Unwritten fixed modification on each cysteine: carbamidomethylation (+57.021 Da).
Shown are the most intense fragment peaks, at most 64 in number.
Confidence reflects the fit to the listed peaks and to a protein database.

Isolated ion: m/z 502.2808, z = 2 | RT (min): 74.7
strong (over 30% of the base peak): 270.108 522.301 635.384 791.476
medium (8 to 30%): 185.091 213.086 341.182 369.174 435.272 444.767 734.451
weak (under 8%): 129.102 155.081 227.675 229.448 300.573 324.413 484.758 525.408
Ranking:
#1 DPGVLSFLR [near certain, 99%]
Mods: none | Molecular formula: C46H74N12O13 | Monoisotopic mass: 1002.5498 Da | Mass error: -2.8 ppm | Matched intensity: 90% | Backbone bonds with an ion: 6 of 8 | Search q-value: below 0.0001 | Protein: Telomerase protein component 1 (TEP1, Q99973) | Location: 2432-2440 | Neutral mass: 1002.547 Da
Ions assigned:
  155.08 internal PG
  185.09 a2
  213.09 b2
  270.11 b3
  341.18 a4
  369.17 b4
  435.27 y3
  444.77 y8(2+)
  522.30 y4
  635.38 y5
  734.45 y6
  791.48 y7

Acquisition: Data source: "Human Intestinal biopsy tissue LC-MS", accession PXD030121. The specimen is from Homo sapiens. Experimental condition: material: colon biopsy tissue; clinical group: severe ulcerative colitis; treatment: none (no infliximab history). The digestion used trypsin. How were the spectra acquired? On Orbitrap Exploris 480, using HCD.